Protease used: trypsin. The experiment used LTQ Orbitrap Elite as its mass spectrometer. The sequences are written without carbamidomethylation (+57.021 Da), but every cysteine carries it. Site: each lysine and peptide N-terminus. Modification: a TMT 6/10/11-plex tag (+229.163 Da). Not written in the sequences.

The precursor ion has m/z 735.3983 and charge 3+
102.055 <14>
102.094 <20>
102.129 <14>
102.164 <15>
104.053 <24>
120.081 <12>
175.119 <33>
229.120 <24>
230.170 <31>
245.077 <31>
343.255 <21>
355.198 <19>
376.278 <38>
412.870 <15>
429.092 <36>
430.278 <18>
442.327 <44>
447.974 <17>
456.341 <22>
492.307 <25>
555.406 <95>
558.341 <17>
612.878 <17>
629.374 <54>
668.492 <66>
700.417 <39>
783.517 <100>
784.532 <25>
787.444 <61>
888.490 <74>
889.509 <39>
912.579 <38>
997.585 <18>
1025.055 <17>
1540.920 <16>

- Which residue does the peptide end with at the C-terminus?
  Arginine [R].

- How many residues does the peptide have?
  The peptide is 19 residues long.

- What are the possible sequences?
  IVILDEADSMTSAAQAALR (high, 99%)

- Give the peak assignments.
  102.055 → imm. E
104.053 → imm. M
175.119 → y1
229.120 → LD internal
230.170 → tag ion
245.077 → DE internal
343.255 → b1
430.278 → y4
442.327 → b2
555.406 → b3
558.341 → y5
629.374 → y6
668.492 → b4
700.417 → y7
783.517 → b5
787.444 → y8
888.490 → y9

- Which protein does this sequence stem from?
  Replication factor C subunit 4 (Rfc4, F7FPS8), residues 146 to 164.

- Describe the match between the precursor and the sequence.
  Using the theoretical m/z of 735.3980, one obtains an error of +0.4 ppm.